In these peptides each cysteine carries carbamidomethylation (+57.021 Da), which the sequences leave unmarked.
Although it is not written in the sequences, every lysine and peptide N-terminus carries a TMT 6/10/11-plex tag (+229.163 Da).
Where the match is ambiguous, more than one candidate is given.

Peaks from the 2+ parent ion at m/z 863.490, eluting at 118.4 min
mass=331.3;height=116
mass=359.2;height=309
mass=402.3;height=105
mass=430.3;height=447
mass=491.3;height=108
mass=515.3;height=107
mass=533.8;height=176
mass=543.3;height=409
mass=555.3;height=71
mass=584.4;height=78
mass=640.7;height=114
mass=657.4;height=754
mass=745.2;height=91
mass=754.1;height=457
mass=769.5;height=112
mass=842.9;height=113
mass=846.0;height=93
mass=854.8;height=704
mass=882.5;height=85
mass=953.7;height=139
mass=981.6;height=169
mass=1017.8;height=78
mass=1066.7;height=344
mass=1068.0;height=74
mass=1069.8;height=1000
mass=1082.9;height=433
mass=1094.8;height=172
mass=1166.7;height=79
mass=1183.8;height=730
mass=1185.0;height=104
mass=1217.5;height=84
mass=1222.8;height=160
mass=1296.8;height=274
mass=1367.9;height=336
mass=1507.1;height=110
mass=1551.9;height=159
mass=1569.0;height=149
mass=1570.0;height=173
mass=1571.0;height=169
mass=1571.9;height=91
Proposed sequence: EAINPNLLQSLER
Confidence: secure, 99%
Modified residues: only the fixed ones | Chemical formula: C72[13C]4H129N20[15N]O24 | Matched intensity: 68% | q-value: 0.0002 | From protein: formate--tetrahydrofolate ligase (PAPYR_5307, A0ABQ8UMU2) | Residues: 307-319 | Observed mass: 1724.965 Da
Peaks accounted for:
mass=331.3;height=116 a1
mass=359.2;height=309 b1
mass=402.3;height=105 a2
mass=430.3;height=447 b2
mass=491.3;height=108 n/a
mass=515.3;height=107 a3
mass=533.8;height=176 n/a
mass=543.3;height=409 b3
mass=555.3;height=71 n/a
mass=584.4;height=78 n/a
mass=640.7;height=114 n/a
mass=657.4;height=754 b4
mass=745.2;height=91 n/a
mass=754.1;height=457 n/a
mass=769.5;height=112 n/a
mass=842.9;height=113 n/a
mass=846.0;height=93 n/a
mass=854.8;height=704 p-H2O++
mass=882.5;height=85 n/a
mass=953.7;height=139 n/a
mass=981.6;height=169 b7
mass=1017.8;height=78 n/a
mass=1066.7;height=344 a8
mass=1068.0;height=74 n/a
mass=1069.8;height=1000 y9
mass=1082.9;height=433 n/a
mass=1094.8;height=172 b8
mass=1166.7;height=79 y10-NH3
mass=1183.8;height=730 y10
mass=1185.0;height=104 y10 isotope
mass=1217.5;height=84 n/a
mass=1222.8;height=160 b9
mass=1296.8;height=274 y11
mass=1367.9;height=336 y12
mass=1507.1;height=110 n/a
mass=1551.9;height=159 b12
mass=1569.0;height=149 n/a
mass=1570.0;height=173 n/a
mass=1571.0;height=169 n/a
mass=1571.9;height=91 n/a

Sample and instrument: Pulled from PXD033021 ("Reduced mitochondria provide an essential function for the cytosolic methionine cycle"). This sample is of Paratrimastix pyriformis origin. Sample conditions: material: cells; tmt channels: differential centrifugation subcellular fractions (LOPIT). The digest was prepared with trypsin. Precursors were fragmented using CID; instrument: Orbitrap Fusion. Fragment m/z values are accurate only to about 0.5.